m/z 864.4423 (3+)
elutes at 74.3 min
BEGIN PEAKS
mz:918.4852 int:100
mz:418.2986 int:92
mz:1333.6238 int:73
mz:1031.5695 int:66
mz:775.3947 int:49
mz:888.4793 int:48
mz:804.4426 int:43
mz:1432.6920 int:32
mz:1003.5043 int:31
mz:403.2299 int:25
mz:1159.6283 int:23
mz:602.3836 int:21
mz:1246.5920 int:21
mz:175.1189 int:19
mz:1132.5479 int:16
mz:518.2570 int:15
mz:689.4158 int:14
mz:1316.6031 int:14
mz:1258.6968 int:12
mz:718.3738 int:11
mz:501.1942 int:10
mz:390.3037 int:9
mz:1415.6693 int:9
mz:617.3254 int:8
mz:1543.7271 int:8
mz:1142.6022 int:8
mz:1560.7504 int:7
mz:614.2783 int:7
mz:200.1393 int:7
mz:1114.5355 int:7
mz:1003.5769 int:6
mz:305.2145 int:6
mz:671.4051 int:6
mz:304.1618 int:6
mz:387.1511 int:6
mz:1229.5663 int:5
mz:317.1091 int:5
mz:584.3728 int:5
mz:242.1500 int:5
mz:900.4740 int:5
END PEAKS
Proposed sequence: (+304.21)-LPSSDNLQVSNEDLGTVDVER
Confidence: 0.99
Runners-up: none
PTMs: a TMTpro tag on the N-terminus
Elemental formula: C102[13C]7H180N28[15N]2O42
Calculated monoisotopic mass: 2590.3047 Da
Intensity explained: 99%
Bonds covered: 19 of 20
Stretches of unproven order: P2-S3
Annotated peaks:
BEGIN PEAKS
mz:918.4852 int:100 = b6
mz:418.2986 int:92 = b1
mz:1333.6238 int:73 = y12
mz:1031.5695 int:66 = b7
mz:775.3947 int:49 = y7
mz:888.4793 int:48 = y8
mz:804.4426 int:43 = b5
mz:1432.6920 int:32 = y13
mz:1003.5043 int:31 = y9
mz:403.2299 int:25 = y3
mz:1159.6283 int:23 = b8
mz:602.3836 int:21 = b3
mz:1246.5920 int:21 = y11
mz:175.1189 int:19 = y1
mz:1132.5479 int:16 = y10
mz:518.2570 int:15 = y4
mz:689.4158 int:14 = b4
mz:1316.6031 int:14 = y12-NH3
mz:1258.6968 int:12 = b9
mz:718.3738 int:11 = y6
mz:501.1942 int:10 = internal PSSDN
mz:390.3037 int:9 = a1
mz:1415.6693 int:9 = y13-NH3
mz:617.3254 int:8 = y5
mz:1543.7271 int:8 = y14-NH3
mz:1142.6022 int:8 = b8-NH3
mz:1560.7504 int:7 = y14
mz:614.2783 int:7 = internal PSSDNL
mz:200.1393 int:7 = unknown
mz:1114.5355 int:7 = y10-H2O
mz:1003.5769 int:6 = a7
mz:305.2145 int:6 = intact tag
mz:671.4051 int:6 = b4-H2O
mz:304.1618 int:6 = y2
mz:387.1511 int:6 = internal PSSD
mz:1229.5663 int:5 = y11-NH3
mz:317.1091 int:5 = internal SDN
mz:584.3728 int:5 = b3-H2O
mz:242.1500 int:5 = internal LQ
mz:900.4740 int:5 = b6-H2O
END PEAKS

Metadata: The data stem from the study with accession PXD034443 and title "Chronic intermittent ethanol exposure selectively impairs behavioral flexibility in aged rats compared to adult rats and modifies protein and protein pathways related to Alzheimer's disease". Organism(s): Rattus norvegicus. The sample: material: hippocampus; time: young adult (8 weeks old at start); tmt mix: ethanol gavage and water gavage rats; fraction: 14. Proteolytic enzyme: trypsin. The peptides were measured on Q Exactive HF.